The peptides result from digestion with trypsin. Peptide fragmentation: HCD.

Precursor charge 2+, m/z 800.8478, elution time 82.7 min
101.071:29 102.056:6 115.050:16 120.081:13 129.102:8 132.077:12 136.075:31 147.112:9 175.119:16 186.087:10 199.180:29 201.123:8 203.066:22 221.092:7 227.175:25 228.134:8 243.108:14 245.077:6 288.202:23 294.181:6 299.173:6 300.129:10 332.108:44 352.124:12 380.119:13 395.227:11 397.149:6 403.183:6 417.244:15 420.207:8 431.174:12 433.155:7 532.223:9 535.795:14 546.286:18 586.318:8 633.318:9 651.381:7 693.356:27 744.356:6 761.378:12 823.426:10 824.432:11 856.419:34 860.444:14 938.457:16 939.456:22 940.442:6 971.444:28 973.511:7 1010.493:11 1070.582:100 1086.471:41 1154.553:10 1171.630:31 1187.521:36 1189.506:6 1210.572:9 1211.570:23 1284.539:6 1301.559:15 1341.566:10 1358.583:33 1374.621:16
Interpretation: GGQGNTDDYFEELR
Posterior probability: 0.99
Chemical formula: C67H97N19O27 | Mass error: +0.6 ppm | Cleavages seen: 12 of 13 | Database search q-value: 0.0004
Labelled peaks:
101.071 29 imm. Q
102.056 6 imm. E
115.050 16 b2
120.081 13 imm. F
129.102 8 n/a
132.077 12 n/a
136.075 31 imm. Y
147.112 9 n/a
175.119 16 y1
186.087 10 n/a
199.180 29 n/a
201.123 8 n/a
203.066 22 n/a
221.092 7 n/a
227.175 25 n/a
228.134 8 n/a
243.108 14 b3
245.077 6 n/a
288.202 23 y2
294.181 6 n/a
299.173 6 n/a
300.129 10 b4
332.108 44 int TDD
352.124 12 n/a
380.119 13 n/a
395.227 11 n/a
397.149 6 b5-NH3
403.183 6 n/a
417.244 15 y3
420.207 8 n/a
431.174 12 n/a
433.155 7 n/a
532.223 9 n/a
535.795 14 n/a
546.286 18 y4
586.318 8 n/a
633.318 9 n/a
651.381 7 n/a
693.356 27 y5
744.356 6 n/a
761.378 12 n/a
823.426 10 n/a
824.432 11 n/a
856.419 34 y6
860.444 14 n/a
938.457 16 n/a
939.456 22 n/a
940.442 6 n/a
971.444 28 y7
973.511 7 n/a
1010.493 11 n/a
1070.582 100 n/a
1086.471 41 y8
1154.553 10 n/a
1171.630 31 n/a
1187.521 36 y9
1189.506 6 n/a
1210.572 9 n/a
1211.570 23 n/a
1284.539 6 y10-NH3
1301.559 15 y10
1341.566 10 y11-NH3
1358.583 33 y11
1374.621 16 n/a